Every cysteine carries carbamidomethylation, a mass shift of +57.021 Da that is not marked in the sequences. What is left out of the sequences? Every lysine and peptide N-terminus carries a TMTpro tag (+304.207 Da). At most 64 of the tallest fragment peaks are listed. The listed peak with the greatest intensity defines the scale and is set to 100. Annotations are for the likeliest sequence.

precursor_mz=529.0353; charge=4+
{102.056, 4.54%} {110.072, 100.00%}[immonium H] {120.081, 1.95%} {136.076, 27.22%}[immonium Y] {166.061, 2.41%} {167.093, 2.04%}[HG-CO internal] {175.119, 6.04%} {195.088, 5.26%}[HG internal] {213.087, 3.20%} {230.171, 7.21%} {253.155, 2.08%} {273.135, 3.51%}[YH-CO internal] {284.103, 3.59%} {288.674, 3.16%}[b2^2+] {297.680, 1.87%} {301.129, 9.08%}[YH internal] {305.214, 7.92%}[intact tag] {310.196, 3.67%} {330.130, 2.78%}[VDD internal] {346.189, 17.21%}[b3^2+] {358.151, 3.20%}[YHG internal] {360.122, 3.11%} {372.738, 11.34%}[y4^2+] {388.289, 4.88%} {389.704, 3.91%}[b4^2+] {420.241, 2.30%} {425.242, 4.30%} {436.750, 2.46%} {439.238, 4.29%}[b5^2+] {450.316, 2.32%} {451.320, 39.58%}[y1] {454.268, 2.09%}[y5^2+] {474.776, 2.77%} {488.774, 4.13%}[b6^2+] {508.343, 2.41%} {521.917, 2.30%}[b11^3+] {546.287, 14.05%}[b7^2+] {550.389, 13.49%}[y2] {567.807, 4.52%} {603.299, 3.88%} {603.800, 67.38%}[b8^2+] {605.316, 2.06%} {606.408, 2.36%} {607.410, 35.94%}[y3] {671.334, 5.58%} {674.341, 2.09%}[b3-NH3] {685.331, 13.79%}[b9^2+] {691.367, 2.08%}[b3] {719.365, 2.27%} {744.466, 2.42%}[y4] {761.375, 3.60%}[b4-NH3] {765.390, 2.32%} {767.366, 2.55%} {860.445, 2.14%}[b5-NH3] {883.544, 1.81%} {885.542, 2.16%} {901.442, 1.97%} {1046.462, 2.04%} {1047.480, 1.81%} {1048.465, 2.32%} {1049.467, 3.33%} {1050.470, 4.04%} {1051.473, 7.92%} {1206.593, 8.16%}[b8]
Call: RDDSVVDDYHGVK - confident, 99%
Modified residues: only the fixed ones; Calculated monoisotopic mass: 2112.1097 Da; Precursor mass error: +1.1 ppm; Backbone bonds with an ion: 11 of 12; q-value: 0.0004; Measured neutral mass: 2112.112 Da; Stretches of unproven order: R1-D2

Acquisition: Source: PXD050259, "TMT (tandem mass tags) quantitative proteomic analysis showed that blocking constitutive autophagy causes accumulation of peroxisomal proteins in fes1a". Taxon: Arabidopsis thaliana. The sample: material: seedlings; medium: MS solid medium. The protease here was trypsin. Fragmentation by HCD; spectra measured on Q Exactive HF.